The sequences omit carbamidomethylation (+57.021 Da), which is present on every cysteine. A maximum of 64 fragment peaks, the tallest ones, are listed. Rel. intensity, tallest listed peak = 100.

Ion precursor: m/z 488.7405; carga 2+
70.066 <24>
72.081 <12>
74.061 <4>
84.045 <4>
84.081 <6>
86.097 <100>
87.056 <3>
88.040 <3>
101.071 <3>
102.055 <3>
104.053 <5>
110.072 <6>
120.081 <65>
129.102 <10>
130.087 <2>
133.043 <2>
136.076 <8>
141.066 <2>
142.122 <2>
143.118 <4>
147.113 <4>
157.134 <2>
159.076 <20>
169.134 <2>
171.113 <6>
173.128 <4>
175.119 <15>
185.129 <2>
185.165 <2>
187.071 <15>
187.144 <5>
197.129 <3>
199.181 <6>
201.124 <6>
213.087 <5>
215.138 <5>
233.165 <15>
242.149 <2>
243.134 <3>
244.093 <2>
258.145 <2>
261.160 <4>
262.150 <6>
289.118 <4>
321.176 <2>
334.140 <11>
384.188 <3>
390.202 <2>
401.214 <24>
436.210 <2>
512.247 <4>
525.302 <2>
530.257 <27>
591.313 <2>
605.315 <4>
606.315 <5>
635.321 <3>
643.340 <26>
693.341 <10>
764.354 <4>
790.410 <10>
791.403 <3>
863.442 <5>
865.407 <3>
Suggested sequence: DAFIEPER - confident, 99%
Mods: none | Theoretical neutral mass: 975.4662 Da | Backbone bonds with an ion: 5 of 7 | Organism: Giardia intestinalis | Residues the ladder does not order: D1-A2, P6-E7
Peak labels: imm(P) 70.066, imm(E-H2O) 84.045, imm(L/I) 86.097, a1 88.040, imm(E) 102.055, imm(F) 120.081, a2 159.076, y1 175.119, b2 187.071, internal IE-CO 215.138, internal FI-CO 233.165, internal IE 243.134, internal FI 261.160, b3 334.140, y3-NH3 384.188, internal FIE 390.202, y3 401.214, y4-H2O 512.247, y4 530.257, y5 643.340, y6 790.410

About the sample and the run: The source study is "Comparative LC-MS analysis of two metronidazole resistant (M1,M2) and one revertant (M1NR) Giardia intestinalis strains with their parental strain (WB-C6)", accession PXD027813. Organism: Giardia lamblia ATCC 50803. Sample conditions: material: trophozoite cells; medium: TYI-S-33; strain: WB-C6; genotype: parental, metronidazole sensitive. The digestion used trypsin. The mass spectrometer used was Q Exactive Plus, with HCD as the fragmentation method.